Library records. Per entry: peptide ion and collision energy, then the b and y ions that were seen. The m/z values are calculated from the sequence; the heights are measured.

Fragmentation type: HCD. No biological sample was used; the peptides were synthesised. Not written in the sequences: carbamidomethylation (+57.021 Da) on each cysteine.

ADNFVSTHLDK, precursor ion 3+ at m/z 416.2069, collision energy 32
147.113 22.0 "y1"
187.071 31.0 "b2"
256.645 6.0 "y4(2+)"
262.140 11.0 "y2"
301.114 9.0 "b3"
307.169 6.0 "y5(2+)"
350.685 22.0 "y6(2+)"
375.224 20.0 "y3"
400.219 10.0 "y7(2+)"
448.183 2.0 "b4"
473.753 4.0 "y8(2+)"
512.283 25.0 "y4"
588.288 1.0 "y10(2+)"
613.330 17.0 "y5"
700.362 100.0 "y6"
799.431 38.0 "y7"
946.499 6.0 "y8"

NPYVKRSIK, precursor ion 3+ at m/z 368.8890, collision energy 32
147.113 42.0 "y1"
316.216 26.0 "y5(2+)"
365.750 49.0 "y6(2+)"
447.282 100.0 "y7(2+)"
495.808 78.0 "y8(2+)"
503.330 48.0 "y4"
631.425 81.0 "y5"
730.493 83.0 "y6"
893.557 58.0 "y7"

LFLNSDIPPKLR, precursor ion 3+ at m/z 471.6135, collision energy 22
175.119 1.0 "y1"
261.160 20.0 "b2"
288.203 1.0 "y2"
305.705 7.0 "y5(2+)"
362.247 7.0 "y6(2+)"
374.244 2.0 "b3"
463.277 5.0 "y8(2+)"
513.351 2.0 "y4"
520.298 20.0 "y9(2+)"
576.840 100.0 "y10(2+)"
610.404 13.0 "y5"
650.375 35.0 "y11(2+)"
690.346 3.0 "b6"
723.488 2.0 "y6"
925.547 2.0 "y8"

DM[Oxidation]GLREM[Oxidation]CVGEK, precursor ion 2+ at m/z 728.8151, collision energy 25
147.113 19.0 "y1"
276.155 5.0 "y2"
333.177 16.0 "y3"
432.245 7.0 "y4"
592.276 2.0 "y5"
597.784 5.0 "y10(2+)"
655.762 3.0 "b11(2+)"
671.302 100.0 "y11(2+)"
718.319 5.0 "b6"
739.311 5.0 "y6"
865.354 4.0 "b7"
868.354 3.0 "y7"
1025.385 4.0 "b8"
1124.453 10.0 "b9"
1181.475 6.0 "b10"
1194.561 3.0 "y10"
1310.517 16.0 "b11"

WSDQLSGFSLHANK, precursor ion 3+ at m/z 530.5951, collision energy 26
147.113 6.9 "y1"
235.130 5.2 "y4(2+)"
261.156 8.6 "y2"
274.119 17.2 "b2"
291.672 1.7 "y5(2+)"
332.193 13.8 "y3"
335.188 10.3 "y6(2+)"
389.146 8.6 "b3"
408.722 8.6 "y7(2+)"
437.233 24.1 "y8(2+)"
469.252 17.2 "y4"
480.749 51.7 "y9(2+)"
517.204 8.6 "b4"
537.291 34.5 "y10(2+)"
582.336 8.6 "y5"
601.320 15.5 "y11(2+)"
630.288 5.2 "b5"
658.833 56.9 "y12(2+)"
669.368 24.1 "y6"
702.349 100.0 "y13(2+)"
722.336 5.2 "b13(2+)"
774.342 3.4 "b7"
816.436 6.9 "y7"
873.458 22.4 "y8"
960.490 31.0 "y9"
1073.574 8.6 "y10"

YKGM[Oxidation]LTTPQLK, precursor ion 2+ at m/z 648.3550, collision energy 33
147.113 53.0 "y1"
260.197 34.0 "y2"
292.166 38.0 "b2"
349.187 9.0 "b3"
388.255 5.0 "y3"
406.205 4.0 "b7(2+)"
485.308 100.0 "y4"
496.222 3.0 "b4"
566.823 41.0 "y10(2+)"
586.356 21.0 "y5"
609.307 4.0 "b5"
687.404 24.0 "y6"
710.354 5.0 "b6"
800.488 25.0 "y7"
811.402 16.0 "b7"
947.523 8.0 "y8"
1004.544 51.0 "y9"
1036.513 9.0 "b9"
1149.597 4.0 "b10"

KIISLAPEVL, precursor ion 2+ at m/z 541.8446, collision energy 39
132.102 62.0 "y1"
231.170 35.0 "y2"
242.186 5.0 "b2"
313.715 3.0 "b6(2+)"
355.270 16.0 "b3"
362.242 1.0 "b7(2+)"
442.302 9.0 "b4"
457.266 13.0 "y4"
528.303 2.0 "y5"
555.386 29.0 "b5"
626.424 100.0 "b6"
723.476 5.0 "b7"
852.519 44.0 "b8"
951.587 3.0 "b9"

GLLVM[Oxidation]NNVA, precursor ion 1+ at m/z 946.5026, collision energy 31
171.113 19.0 "b2"
284.197 100.0 "b3"
383.265 35.0 "b4"
417.209 12.0 "y4"
530.301 21.0 "b5"
564.245 21.0 "y5"
758.387 16.0 "b7"
857.455 22.0 "b8"

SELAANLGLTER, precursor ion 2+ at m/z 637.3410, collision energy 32
175.119 12.0 "y1"
217.082 100.0 "b2"
304.162 4.0 "y2"
330.166 47.0 "b3"
401.203 15.0 "b4"
405.209 14.0 "y3"
472.240 5.0 "b5"
518.293 7.0 "y4"
575.315 69.0 "y5"
586.283 3.0 "b6"
688.399 24.0 "y6"
699.367 3.0 "b7"
802.442 49.0 "y7"
873.479 66.0 "y8"
944.516 62.0 "y9"
1057.600 21.0 "y10"

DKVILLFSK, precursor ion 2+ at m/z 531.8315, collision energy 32
147.113 39.0 "y1"
234.145 28.0 "y2"
244.129 51.0 "b2"
343.198 43.0 "b3"
381.213 36.0 "y3"
456.282 10.0 "b4"
474.318 22.0 "y8(2+)"
494.297 28.0 "y4"
569.366 4.0 "b5"
607.381 44.0 "y5"
682.450 4.0 "b6"
720.465 100.0 "y6"
819.534 89.0 "y7"
829.518 4.0 "b7"

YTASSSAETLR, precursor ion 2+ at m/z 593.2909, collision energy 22
175.119 3.0 "y1"
265.118 54.0 "b2"
288.203 2.0 "y2"
336.155 5.0 "b3"
389.251 6.0 "y3"
423.187 12.0 "b4"
461.235 15.0 "y9(2+)"
510.219 4.0 "b5"
511.759 9.0 "y10(2+)"
518.293 10.0 "y4"
589.330 19.0 "y5"
597.251 2.0 "b6"
676.362 33.0 "y6"
763.394 36.0 "y7"
797.331 2.0 "b8"
850.427 47.0 "y8"
921.464 100.0 "y9"
1022.511 11.0 "y10"

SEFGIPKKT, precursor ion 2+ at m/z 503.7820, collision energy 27
120.066 10.0 "y1"
217.082 88.0 "b2"
248.160 18.0 "y2"
322.211 1.0 "y6(2+)"
364.150 12.0 "b3"
376.255 4.0 "y3"
395.745 84.0 "y7(2+)"
421.172 33.0 "b4"
444.253 4.0 "b8(2+)"
460.266 10.0 "y8(2+)"
473.308 100.0 "y4"
534.256 10.0 "b5"
586.392 9.0 "y5"
643.414 49.0 "y6"
790.482 82.0 "y7"
887.499 8.0 "b8"

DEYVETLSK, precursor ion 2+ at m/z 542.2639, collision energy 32
147.113 17.0 "y1"
234.145 33.0 "y2"
245.077 97.0 "b2"
347.229 18.0 "y3"
408.140 17.0 "b3"
420.229 3.0 "y7(2+)"
448.277 32.0 "y4"
577.319 83.0 "y5"
676.388 85.0 "y6"
839.451 100.0 "y7"
968.494 1.0 "y8"

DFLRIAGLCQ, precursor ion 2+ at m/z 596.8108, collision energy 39
147.076 100.0 "y1"
263.103 18.0 "b2"
307.107 77.0 "y2"
376.187 8.0 "b3"
387.219 2.0 "b7(2+)"
477.213 1.0 "y4"
532.288 44.0 "b4"
645.372 13.0 "b5"
716.409 22.0 "b6"
773.430 79.0 "b7"
817.435 11.0 "y7"
886.515 63.0 "b8"
930.519 11.0 "y8"
1046.545 11.0 "b9"